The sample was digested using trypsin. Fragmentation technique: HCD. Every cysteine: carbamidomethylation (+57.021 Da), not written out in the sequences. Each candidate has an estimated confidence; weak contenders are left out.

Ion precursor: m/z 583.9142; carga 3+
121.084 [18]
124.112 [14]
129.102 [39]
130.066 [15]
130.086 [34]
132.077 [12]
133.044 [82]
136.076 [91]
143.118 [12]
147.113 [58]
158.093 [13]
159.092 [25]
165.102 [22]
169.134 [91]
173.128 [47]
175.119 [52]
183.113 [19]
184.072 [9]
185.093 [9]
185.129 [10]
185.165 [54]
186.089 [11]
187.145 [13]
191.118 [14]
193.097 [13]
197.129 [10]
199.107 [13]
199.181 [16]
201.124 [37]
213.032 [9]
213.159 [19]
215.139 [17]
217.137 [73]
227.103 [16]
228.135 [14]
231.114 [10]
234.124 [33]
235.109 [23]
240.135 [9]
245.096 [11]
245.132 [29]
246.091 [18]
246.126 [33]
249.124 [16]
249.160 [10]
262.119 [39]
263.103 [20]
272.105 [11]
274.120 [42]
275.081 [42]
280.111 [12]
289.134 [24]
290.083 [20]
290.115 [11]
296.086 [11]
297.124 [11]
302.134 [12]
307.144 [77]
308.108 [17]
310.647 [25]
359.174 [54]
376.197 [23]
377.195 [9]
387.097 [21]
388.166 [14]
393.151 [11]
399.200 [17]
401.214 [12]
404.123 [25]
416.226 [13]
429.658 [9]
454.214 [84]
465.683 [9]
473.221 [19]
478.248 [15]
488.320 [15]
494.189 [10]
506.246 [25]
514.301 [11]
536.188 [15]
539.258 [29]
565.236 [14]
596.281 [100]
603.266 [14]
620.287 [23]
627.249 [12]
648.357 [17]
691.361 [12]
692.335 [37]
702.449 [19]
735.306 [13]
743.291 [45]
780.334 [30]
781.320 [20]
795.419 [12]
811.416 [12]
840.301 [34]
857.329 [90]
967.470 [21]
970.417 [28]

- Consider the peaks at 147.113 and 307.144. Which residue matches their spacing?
  gap=160.031; residue=cysteine (C) with carbamidomethylation; residue mass=160.031

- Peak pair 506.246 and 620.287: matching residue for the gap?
  With a residue mass of 114.043, asparagine (N) matches the gap of 114.041.

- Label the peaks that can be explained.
  147.11 -> y(1) +K, 307.14 -> y(2) +C, 454.21 -> y(3) +F, 743.29 -> y(5) +CE, 857.33 -> y(6) +N, 970.42 -> y(7) +L, 245.13 -> b(2) +LM, 359.17 -> b(3) +N, 506.25 -> b(4) +F, 620.29 -> b(5) +N, 129.10 -> y(1)-H2O, 130.09 -> y(1)-NH3, 289.13 -> y(2)-H2O, 290.12 -> y(2)-NH3, 840.30 -> y(6)-NH3, 603.27 -> b(5)-NH3, 217.14 -> a(2), 478.25 -> a(4), 388.17 -> int. NCL, 404.12 -> int. NCE, 133.04 -> imm. C(cam)

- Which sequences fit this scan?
  LMNFNCLNCEFCK (confident)